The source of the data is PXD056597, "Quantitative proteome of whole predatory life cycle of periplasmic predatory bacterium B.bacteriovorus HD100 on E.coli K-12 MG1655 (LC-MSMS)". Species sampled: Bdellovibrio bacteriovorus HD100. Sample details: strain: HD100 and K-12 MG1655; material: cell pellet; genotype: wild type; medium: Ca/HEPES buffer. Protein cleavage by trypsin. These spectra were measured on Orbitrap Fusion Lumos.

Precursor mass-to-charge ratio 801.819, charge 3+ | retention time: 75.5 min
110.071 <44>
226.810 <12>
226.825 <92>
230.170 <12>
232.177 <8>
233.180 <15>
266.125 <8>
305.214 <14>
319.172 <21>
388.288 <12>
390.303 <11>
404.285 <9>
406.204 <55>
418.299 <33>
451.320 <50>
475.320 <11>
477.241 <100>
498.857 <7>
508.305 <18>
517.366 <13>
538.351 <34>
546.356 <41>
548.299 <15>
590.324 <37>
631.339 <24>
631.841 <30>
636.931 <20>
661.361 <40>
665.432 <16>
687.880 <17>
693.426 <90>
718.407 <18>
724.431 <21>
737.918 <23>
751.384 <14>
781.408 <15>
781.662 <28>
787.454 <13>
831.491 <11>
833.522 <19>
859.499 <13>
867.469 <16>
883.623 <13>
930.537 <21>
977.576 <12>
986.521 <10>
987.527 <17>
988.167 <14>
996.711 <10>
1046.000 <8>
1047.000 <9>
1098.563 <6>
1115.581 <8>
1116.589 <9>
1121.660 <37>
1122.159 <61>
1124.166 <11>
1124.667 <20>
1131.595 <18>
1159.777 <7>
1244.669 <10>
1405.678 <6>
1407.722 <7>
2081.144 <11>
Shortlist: {"(tmtpro)-NELGINADLYLK(tmtpro)K(tmtpro)": "90%"}
Intensity explained: 14%
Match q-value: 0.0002
Species: Bdellovibrio bacteriovorus
Precursor neutral mass: 2402.435 Da
Peak identities: whole tag 305.21, y1 451.32, y3^2 498.86, b2 548.30, y5^2 636.93, b4 718.41, b5 831.49, y2 883.62, y3 996.71, b8 1131.60, y4 1159.78, b9 1244.67